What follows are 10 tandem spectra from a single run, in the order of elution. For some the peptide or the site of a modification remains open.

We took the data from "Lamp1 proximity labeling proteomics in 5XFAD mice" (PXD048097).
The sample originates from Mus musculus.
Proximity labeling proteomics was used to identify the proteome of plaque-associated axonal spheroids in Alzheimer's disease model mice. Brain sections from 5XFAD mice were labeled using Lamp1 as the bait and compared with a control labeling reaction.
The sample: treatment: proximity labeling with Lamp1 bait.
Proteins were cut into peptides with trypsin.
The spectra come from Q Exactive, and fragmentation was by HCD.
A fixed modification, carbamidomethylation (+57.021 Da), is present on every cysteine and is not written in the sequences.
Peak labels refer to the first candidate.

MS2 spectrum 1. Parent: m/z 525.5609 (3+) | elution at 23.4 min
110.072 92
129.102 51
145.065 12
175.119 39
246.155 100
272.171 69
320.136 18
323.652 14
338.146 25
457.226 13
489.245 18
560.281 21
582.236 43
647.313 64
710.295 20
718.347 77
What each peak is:
175.12	y1 +R
246.16	y2 +A
489.25	y4 +QD
560.28	y5 +A
647.31	y6 +S
718.35	y7 +A
338.15	b3 +HEA
582.24	b5 +PM(+15.99)
710.30	b6 +Q
320.14	b3-H2O
110.07	immonium H
Best candidate: HEAPM(+15.99)QM(+15.99)ASAQDAR (99%)
Mass error: -0.3 ppm
Protein: Ras-related protein Rab-3C (Rab3c, P62823)
Species: Mus musculus
Precursor neutral mass: 1573.661 Da

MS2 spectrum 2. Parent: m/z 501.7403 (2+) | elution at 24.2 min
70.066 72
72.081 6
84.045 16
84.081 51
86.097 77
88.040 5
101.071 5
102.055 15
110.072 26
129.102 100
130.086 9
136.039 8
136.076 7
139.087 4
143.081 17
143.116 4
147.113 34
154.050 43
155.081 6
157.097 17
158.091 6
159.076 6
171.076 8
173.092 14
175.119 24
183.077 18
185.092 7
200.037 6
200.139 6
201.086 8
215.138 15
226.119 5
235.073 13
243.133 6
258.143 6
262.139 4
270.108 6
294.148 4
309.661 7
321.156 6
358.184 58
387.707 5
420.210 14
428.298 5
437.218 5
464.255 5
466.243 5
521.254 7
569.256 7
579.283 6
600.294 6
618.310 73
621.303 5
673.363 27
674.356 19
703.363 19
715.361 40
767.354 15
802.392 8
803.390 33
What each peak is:
147.11	y1 +K
262.14	y2 +D
420.21	y4 +SA
521.25	y5 +T
618.31	y6 +P
309.66	y6(2+)
715.36	y7 +P
358.18	y7(2+)
802.39	y8 +S
437.22	y9(2+) +A
201.09	b2 +EA
129.10	y1-H2O
130.09	y1-NH3
600.29	y6-H2O
183.08	b2-H2O
270.11	b3-H2O
102.06	a1
173.09	a2
569.26	internal-PPTSAD
70.07	immonium P
84.05	immonium E-H2O
84.08	immonium K-NH3
88.04	immonium D
Best candidate: EASPPTSADK (99%)
Mass error: -0.5 ppm
Protein: Microtubule-associated protein 2 (Map2, P20357)
Species: Mus musculus
Precursor neutral mass: 1001.466 Da

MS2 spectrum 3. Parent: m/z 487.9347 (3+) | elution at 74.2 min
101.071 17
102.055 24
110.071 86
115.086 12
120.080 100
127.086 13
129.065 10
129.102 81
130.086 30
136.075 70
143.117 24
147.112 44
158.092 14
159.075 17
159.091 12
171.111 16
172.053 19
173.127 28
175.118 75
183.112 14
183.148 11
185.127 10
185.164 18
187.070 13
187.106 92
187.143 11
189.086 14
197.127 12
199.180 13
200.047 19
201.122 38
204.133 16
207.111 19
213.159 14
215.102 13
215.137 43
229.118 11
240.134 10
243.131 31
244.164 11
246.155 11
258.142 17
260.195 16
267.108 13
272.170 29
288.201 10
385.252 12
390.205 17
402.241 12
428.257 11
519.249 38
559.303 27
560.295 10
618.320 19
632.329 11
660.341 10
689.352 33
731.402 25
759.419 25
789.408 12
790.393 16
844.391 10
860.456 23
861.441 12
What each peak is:
175.12	y1 +R
390.21	y3 +QS
519.25	y4 +E
632.33	y5 +L
689.35	y6 +G
790.39	y7 +T
559.30	b5
158.09	y1-NH3
101.07	immonium Q
102.06	immonium E
Best candidate: KLESTLTGLEQSR (90%)
Mass error: -0.8 ppm
Protein: Nesprin-1 (Syne1, Q6ZWR6)
Species: Mus musculus
Precursor neutral mass: 1460.782 Da

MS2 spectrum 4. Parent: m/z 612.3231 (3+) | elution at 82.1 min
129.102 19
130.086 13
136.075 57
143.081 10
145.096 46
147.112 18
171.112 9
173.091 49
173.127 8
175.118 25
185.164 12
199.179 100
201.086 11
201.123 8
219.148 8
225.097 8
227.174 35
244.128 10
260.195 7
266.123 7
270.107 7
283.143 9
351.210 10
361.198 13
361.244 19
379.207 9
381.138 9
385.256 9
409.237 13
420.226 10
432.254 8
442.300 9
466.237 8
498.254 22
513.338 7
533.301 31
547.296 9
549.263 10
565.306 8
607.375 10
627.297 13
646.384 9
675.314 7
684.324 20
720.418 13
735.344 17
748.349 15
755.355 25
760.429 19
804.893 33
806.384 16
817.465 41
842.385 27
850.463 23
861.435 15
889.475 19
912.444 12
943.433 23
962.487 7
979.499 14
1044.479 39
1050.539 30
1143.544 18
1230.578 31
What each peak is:
175.12	y1 +R
361.20	y2 +W
498.25	y3 +H
627.30	y4 +E
755.36	y6 +GA
842.39	y7 +S
943.43	y8 +T
1044.48	y9 +T
1143.54	y10 +V
1230.58	y11 +S
684.32	y12(2+) +H
748.35	y14(2+) +GA
804.89	y15(2+) +L
861.44	y16(2+) +I
227.17	b2 +LI
675.31	y12-H2O(2+)
199.18	a2
266.12	internal-GAH
379.21	internal-LGAH
Best candidate: LILGAHSVTTSGAEHWR (99%)
Mass error: -0.6 ppm
Protein: Synaptotagmin-11 (Syt11, Q9R0N3)
Species: Mus musculus
Precursor neutral mass: 1833.947 Da
Further peaks fit a co-eluting peptide: EGTEAWEAAMK (2+, m/z 611.77): y1 147.11, y4 420.23, y5 549.26, y6 735.34, y7 806.38

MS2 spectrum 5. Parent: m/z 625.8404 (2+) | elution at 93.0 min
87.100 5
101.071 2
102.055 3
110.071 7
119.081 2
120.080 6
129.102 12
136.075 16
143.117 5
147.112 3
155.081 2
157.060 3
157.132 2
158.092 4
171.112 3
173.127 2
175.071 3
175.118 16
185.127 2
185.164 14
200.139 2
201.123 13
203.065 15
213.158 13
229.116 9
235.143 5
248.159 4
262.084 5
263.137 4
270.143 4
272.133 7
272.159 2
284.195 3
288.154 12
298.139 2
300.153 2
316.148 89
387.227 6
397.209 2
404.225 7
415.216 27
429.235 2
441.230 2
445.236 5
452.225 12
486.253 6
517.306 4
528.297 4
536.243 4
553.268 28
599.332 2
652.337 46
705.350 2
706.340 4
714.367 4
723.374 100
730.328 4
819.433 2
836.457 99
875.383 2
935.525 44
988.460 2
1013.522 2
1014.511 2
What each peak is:
175.12	y1 +R
452.23	y3 +YN
553.27	y4 +T
652.34	y5 +V
723.37	y6 +A
836.46	y7 +I
935.53	y8 +V
203.07	b2 +SD
316.15	b3 +I
415.22	b4 +V
528.30	b5 +I
599.33	b6 +A
158.09	y1-NH3
272.13	y2-NH3
536.24	y4-NH3
706.34	y6-NH3
819.43	y7-NH3
298.14	b3-H2O
397.21	b4-H2O
175.07	a2
288.15	a3
143.12	internal-AV-CO
157.13	internal-IA-CO
171.11	internal-AV
173.13	internal-VT-CO
185.13	internal-IA
185.16	internal-IV-CO
201.12	internal-VT
213.16	internal-IV
229.12	internal-DI
272.16	internal-AVT
284.20	internal-VIA
136.08	immonium Y
Best candidate: SDIVIAVTYNR (99%)
Mass error: -0.3 ppm
Protein: Methylcrotonoyl-CoA carboxylase subunit alpha, mitochondrial (Mccc1, Q99MR8)
Species: Mus musculus
Precursor neutral mass: 1249.666 Da

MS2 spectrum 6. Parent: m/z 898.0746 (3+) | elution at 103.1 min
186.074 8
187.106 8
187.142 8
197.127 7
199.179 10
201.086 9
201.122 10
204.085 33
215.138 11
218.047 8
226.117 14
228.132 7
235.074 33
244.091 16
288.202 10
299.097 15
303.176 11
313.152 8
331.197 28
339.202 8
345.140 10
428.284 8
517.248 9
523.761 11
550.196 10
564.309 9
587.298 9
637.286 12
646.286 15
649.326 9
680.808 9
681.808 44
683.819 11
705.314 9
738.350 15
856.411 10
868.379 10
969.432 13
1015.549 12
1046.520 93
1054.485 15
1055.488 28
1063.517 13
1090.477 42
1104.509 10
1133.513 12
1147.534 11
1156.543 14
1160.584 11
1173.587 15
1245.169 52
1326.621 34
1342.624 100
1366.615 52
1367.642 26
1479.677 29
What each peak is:
303.18	y2 +QR
705.31	y6
868.38	y7 +Y
969.43	y8 +T
1342.62	y11 +PIY
1479.68	y12 +H
235.07	b2 +SM(+15.99)
1054.49	y18-NH3(2+)
1147.53	y20-NH3(2+)
550.20	b5-H2O
Best candidate: SM(+15.99)M(+15.99)SVQSSLVMHPIYTYGSEEQR (80%) / SM(+15.99)MSVQSSLVM(+15.99)HPIYTYGSEEQR (10%)
Positional isomers that this scan does not fully resolve.
Protein: Glutaryl-CoA dehydrogenase, mitochondrial (Gcdh, Q60759)
Species: Mus musculus
Precursor neutral mass: 2691.202 Da

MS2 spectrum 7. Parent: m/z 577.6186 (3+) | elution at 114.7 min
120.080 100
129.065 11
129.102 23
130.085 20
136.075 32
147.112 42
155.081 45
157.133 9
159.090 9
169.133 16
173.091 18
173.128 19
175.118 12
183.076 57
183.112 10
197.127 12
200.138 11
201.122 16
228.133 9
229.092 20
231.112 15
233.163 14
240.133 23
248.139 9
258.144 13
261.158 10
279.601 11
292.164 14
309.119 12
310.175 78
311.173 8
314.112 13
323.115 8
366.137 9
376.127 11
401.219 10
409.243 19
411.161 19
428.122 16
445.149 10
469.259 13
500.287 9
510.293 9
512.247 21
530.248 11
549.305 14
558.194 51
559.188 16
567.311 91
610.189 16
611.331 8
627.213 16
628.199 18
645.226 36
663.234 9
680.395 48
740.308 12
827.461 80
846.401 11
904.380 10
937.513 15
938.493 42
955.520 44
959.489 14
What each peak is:
147.11	y1 +K
310.18	y2 +Y
409.24	y3 +V
510.29	y4 +T
567.31	y5 +G
680.40	y6 +L
827.46	y7 +F
955.52	y8 +Q
663.23	b7
904.38	b9 +IQ
129.10	y1-H2O
130.09	y1-NH3
292.16	y2-H2O
549.31	y5-H2O
937.51	y8-H2O
938.49	y8-NH3
469.26	y8-H2O(2+)
183.08	b2-H2O
411.16	b5-H2O
558.19	b6-H2O
645.23	b7-H2O
173.09	a2
129.07	internal-AG
173.13	internal-SI-CO
183.11	internal-SI-H2O
201.12	internal-SI
229.09	internal-GGN
233.16	internal-FL-CO
240.13	internal-GTV-H2O
258.14	internal-GTV
261.16	internal-FL
376.13	internal-GGNM(+15.99)
120.08	immonium F
136.08	immonium Y
Best candidate: EAGGNM(+15.99)SIQFLGTVYK (99%)
Mass error: -0.3 ppm
Protein: Propionyl-CoA carboxylase alpha chain, mitochondrial (Pcca, Q91ZA3)
Species: Mus musculus
Precursor neutral mass: 1729.834 Da

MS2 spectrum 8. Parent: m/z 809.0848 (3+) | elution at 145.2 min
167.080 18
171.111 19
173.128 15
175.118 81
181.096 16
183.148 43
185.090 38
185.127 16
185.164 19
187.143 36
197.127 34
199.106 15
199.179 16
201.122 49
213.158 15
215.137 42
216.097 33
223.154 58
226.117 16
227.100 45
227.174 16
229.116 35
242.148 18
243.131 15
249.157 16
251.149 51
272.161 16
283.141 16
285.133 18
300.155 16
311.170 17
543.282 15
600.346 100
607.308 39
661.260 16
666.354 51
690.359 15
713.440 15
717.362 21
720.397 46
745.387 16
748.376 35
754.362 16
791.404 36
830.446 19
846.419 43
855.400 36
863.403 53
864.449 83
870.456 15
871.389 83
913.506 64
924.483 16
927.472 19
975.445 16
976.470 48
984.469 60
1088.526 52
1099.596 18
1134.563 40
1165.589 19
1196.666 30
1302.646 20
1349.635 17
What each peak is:
600.35	y5
713.44	y6 +L
913.51	y8 +AE
1099.60	y10 +SV
1196.67	y11 +P
285.13	b2 +FH
661.26	b6
871.39	b8 +PL
984.47	b9 +L
Best candidate: FHDSSSPLLTSGPSVAELPWAVK (90%)
Mass error: +0.0 ppm
Protein: Epidermal growth factor receptor substrate 15 (Eps15, P42567)
Species: Mus musculus
Precursor neutral mass: 2424.233 Da

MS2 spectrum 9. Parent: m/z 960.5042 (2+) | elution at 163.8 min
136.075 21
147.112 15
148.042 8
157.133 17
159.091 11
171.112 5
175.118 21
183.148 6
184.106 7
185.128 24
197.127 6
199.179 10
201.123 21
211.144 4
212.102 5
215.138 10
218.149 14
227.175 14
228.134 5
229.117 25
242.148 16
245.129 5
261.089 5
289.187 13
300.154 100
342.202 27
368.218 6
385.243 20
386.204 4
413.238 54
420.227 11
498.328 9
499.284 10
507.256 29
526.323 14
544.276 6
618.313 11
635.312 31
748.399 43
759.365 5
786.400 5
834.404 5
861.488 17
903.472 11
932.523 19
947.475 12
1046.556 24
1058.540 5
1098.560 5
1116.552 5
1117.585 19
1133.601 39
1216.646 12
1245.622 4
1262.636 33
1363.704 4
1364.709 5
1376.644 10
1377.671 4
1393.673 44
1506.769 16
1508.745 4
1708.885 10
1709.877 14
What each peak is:
147.11	y1 +K
218.15	y2 +A
289.19	y3 +A
420.23	y4 +M
507.26	y5 +S
635.31	y6 +Q
748.40	y7 +I
861.49	y8 +I
932.52	y9 +A
1046.56	y10 +N
1133.60	y11 +S
1262.64	y12 +E
1393.67	y13 +M
1506.77	y14 +L
185.13	b2 +AL
300.15	b3 +D
413.24	b4 +L
526.32	b5 +L
786.40	b7 +ME
201.12	y2-NH3
1116.55	y11-NH3
1245.62	y12-NH3
1376.64	y13-NH3
157.13	a2
385.24	a4
498.33	a5
199.18	internal-LL-CO
227.18	internal-LL
229.12	internal-LD
242.15	internal-IQ
245.13	internal-LM
261.09	internal-ME
342.20	internal-LDL
386.20	internal-SNAI
Best candidate: ALDLLMESNAIIQSMAAK isolated at M+1 (90%)
Precursor neutral mass: 1918.994 Da (M+1 peak)

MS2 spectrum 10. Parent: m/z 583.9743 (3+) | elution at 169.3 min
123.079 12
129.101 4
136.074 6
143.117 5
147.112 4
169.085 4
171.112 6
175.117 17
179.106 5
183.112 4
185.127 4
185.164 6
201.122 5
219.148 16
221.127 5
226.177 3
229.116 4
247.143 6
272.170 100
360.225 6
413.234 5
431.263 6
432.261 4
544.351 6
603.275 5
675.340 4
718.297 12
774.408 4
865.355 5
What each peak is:
175.12	y1 +R
272.17	y2 +P
603.28	y5 +SED
718.30	y6 +D
865.36	y7 +F
247.14	b2 +FV
360.23	b3 +L
431.26	b4 +A
544.35	b5 +L
219.15	a2
185.13	internal-LA
201.12	internal-LD-CO
229.12	internal-LD
Best candidate: FVLALLDLFDSEDPR (99%)
Mass error: +1.5 ppm
Protein: Serine/threonine-protein phosphatase 2A 56 kDa regulatory subunit (Ppp2r5d, Q7TNL5)
Species: Mus musculus
Precursor neutral mass: 1748.901 Da